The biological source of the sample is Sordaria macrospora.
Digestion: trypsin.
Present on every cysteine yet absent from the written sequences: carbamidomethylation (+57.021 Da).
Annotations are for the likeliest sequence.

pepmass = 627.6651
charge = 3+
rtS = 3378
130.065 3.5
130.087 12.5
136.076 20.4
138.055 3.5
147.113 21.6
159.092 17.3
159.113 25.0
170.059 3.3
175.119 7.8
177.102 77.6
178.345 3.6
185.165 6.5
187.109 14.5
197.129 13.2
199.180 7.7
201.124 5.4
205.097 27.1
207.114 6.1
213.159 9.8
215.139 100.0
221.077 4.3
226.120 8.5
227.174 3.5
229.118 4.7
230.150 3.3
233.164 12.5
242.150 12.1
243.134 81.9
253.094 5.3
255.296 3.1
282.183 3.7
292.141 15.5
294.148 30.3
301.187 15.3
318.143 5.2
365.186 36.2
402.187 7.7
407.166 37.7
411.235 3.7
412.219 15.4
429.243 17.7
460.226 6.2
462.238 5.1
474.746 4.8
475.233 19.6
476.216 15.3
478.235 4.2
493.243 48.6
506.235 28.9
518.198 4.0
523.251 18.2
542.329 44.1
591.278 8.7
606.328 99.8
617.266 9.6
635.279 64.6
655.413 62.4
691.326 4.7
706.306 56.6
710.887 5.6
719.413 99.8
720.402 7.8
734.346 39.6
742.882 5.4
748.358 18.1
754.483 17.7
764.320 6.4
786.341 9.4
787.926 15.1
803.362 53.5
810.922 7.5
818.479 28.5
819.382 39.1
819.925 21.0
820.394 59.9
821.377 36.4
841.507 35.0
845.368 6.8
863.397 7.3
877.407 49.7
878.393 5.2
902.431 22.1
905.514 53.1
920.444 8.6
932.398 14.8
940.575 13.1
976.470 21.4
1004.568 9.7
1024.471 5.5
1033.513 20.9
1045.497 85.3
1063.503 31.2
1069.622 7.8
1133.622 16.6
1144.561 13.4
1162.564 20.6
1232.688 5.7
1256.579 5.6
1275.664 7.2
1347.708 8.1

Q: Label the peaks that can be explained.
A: 130.087 = y1-NH3; 147.113 = y1; 159.113 = int. VS-CO; 185.165 = int. VL-CO; 187.109 = int. VS; 199.180 = int. LL-CO; 201.124 = int. VE-CO; 213.159 = int. VL; 215.139 = a2; 227.174 = int. LL; 229.118 = int. VE; 230.150 = y2-CH4SO; 242.150 = int. LQ; 243.134 = b2; 253.094 = int. HD; 292.141 = int. PGH; 294.148 = y2; 301.187 = y3-CH4SO; 365.186 = y3; 407.166 = int. PGHD; 429.243 = y4-CH4SO; 475.233 = y4-H2O; 476.216 = y4-NH3; 493.243 = y4; 506.235 = int. PGHDV; 523.251 = b10-H2O^2; 542.329 = y5-CH4SO; 606.328 = y5; 635.279 = int. PGHDVE; 655.413 = y6-CH4SO; 710.887 = y13-CH4SO^2; 719.413 = y6; 742.882 = y13^2; 748.358 = b7; 754.483 = y7-CH4SO; 787.926 = y15-CH4SO^2; 810.922 = y15-H2O^2; 818.479 = y7; 819.925 = y15^2; 841.507 = y8-CH4SO; 877.407 = b8; 905.514 = y8; 940.575 = y9-CH4SO; 976.470 = b9; 1004.568 = y9; 1045.497 = b10-H2O; 1063.503 = b10; 1069.622 = y10-CH4SO; 1133.622 = y10; 1144.561 = b11-H2O; 1162.564 = b11; 1232.688 = y11; 1275.664 = b12; 1347.708 = y12

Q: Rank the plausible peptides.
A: IEPGHDVEVSVLLQAM[+15.9949]K
Chance of being right: 99%

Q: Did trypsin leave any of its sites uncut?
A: None.

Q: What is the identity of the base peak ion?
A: The peak at m/z 215.139 is the ion a2, which here means the first 2 residues (IE), charge 1+, minus CO.

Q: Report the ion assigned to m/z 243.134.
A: For m/z 243.134, the assignment is b2: the first 2 residues (IE), charge 1+.

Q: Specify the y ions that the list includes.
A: y1, y2, y3, y4, y5, y6, y7, y8, y9, y10, y11, y12, y13 and y15.